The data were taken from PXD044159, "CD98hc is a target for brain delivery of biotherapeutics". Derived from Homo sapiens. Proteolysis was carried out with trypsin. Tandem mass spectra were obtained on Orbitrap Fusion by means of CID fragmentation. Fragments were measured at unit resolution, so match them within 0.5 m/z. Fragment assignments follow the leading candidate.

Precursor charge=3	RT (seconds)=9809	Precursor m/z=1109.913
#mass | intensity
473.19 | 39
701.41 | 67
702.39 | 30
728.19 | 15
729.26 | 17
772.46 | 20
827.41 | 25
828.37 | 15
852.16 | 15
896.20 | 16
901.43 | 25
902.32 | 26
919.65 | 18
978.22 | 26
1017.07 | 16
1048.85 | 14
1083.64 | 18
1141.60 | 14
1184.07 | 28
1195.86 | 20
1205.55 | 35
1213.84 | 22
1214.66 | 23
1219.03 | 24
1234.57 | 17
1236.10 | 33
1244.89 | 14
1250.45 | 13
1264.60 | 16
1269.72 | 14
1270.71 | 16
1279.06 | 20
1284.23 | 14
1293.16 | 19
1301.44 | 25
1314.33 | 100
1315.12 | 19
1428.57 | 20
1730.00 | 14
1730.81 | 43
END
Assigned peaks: 473.19 -> y2, 701.41 -> y4, 772.46 -> y5, 901.43 -> y6, 1214.66 -> y9, 1279.06 -> b25++, 1314.33 -> b26++, 1428.57 -> b28++, 1083.64 -> y8-H2O, 1205.55 -> b24-H2O++, 1269.72 -> b25-H2O++, 1141.60 -> a11, 978.22 -> y17-H2O++ or b19++, 1234.57 -> y22-NH3++ or y22-H2O++, 702.39 -> y4 13C
Likeliest peptide: YTLPPGVDPTQVSSSLSPEGTLTVEAPMPK(tmt)
Confidence in the match: toss-up